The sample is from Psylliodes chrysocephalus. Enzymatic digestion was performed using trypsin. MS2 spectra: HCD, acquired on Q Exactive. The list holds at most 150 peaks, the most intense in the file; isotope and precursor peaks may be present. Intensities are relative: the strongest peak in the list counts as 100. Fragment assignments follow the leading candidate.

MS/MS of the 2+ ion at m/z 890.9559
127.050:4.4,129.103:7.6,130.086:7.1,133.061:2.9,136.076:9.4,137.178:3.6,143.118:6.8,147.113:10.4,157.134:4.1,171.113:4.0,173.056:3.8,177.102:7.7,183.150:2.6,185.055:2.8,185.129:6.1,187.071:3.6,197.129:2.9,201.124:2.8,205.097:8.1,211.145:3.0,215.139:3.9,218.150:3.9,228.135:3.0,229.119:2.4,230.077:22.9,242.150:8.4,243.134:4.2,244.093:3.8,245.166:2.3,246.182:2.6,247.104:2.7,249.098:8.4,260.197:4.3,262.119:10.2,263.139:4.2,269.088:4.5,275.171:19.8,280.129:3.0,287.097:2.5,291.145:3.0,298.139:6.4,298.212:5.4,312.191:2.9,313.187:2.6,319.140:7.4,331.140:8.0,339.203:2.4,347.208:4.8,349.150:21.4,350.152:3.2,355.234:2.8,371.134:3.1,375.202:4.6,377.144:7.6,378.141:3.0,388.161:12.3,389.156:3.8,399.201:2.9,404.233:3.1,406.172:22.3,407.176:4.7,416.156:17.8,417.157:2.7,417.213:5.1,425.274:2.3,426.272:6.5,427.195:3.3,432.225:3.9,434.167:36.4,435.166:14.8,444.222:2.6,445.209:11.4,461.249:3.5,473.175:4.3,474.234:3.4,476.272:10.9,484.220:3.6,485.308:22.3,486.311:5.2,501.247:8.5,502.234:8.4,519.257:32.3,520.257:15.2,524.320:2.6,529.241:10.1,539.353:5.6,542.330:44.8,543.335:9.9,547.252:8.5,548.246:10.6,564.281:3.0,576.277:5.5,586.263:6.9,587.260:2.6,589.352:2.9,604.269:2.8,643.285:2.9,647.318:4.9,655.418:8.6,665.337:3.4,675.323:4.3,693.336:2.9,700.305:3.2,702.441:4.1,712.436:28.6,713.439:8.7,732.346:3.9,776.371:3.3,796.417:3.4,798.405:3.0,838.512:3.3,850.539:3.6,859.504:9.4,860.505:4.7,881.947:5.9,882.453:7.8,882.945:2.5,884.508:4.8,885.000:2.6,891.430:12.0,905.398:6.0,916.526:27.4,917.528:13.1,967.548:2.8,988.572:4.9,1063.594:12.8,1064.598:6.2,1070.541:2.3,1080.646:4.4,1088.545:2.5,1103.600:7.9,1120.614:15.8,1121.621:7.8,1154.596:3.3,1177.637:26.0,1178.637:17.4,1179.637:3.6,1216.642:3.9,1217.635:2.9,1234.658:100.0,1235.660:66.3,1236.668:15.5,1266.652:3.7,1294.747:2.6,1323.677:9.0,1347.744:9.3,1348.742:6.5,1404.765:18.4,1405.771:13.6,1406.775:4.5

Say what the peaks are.
y1 at 147.11 | y2 at 218.15 | y3 at 275.17 | y5 at 485.31 | y6 at 542.33 | y7 at 655.42 | y8 at 712.44 | y9 at 859.50 | y10 at 916.53 | y11 at 1063.59 | y12 at 1120.61 | y13 at 1177.64 | y14 at 1234.66 | y15 at 1347.74 | y16 at 1404.77 | b2 at 173.06 | b3 at 230.08 | b4 at 377.14 | b5 at 434.17 | b6 at 547.25 | b7 at 604.27 | y1-H2O at 129.10 | y1-NH3 at 130.09 | y2-NH3 at 201.12 | y18-NH3++ at 796.42 | b5-H2O at 416.16 | b6-H2O at 529.24 | b7-H2O at 586.26 | b8-H2O at 643.29 | b9-H2O at 700.31 | a4 at 349.15 | a5 at 406.17 | a6 at 519.26 | a7 at 576.28 | precursor-H2O++ at 881.95 | internal GI-CO at 143.12 | internal GI at 171.11 | internal GF-CO at 177.10 | internal PL-CO at 183.15 | internal GF at 205.10 | internal PL at 211.15 | internal GIG at 228.14 | internal LGA at 242.15 | internal GGF at 262.12 | internal GGFG at 319.14 | internal PLGA at 339.20 | internal GFGI at 375.20 | a4 M+1 at 350.15 | a5 M+1 at 407.18 | b5-H2O M+1 at 417.16 | y5 M+1 at 486.31 | a6 M+1 at 520.26 | y6 M+1 at 543.34 | y8 M+1 at 713.44 | y9 M+1 at 860.51 | precursor-H2O++ M+1 at 882.45 | y10 M+1 at 917.53 | y11 M+1 at 1064.60 | y12 M+1 at 1121.62 | y13 M+1 at 1178.64 | y13 M+2 at 1179.64 | y14 M+1 at 1235.66 | y14 M+2 at 1236.67 | y15 M+1 at 1348.74 | y16 M+1 at 1405.77 | y16 M+2 at 1406.78

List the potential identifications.
N(+0.98)GGFGIGGGFGFGLGPLGAK (confidence 0.99)

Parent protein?
Uncharacterized protein (PSYICH_LOCUS5997, A0A9P0CJY5), residues 171 to 190.

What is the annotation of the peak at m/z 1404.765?
Peak at m/z 1404.765, assigned y16: the last 16 residues (GIGGGFGFGLGPLGAK), charge 1+.

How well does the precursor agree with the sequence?
Calculated m/z: 890.9545; error: +1.6 ppm.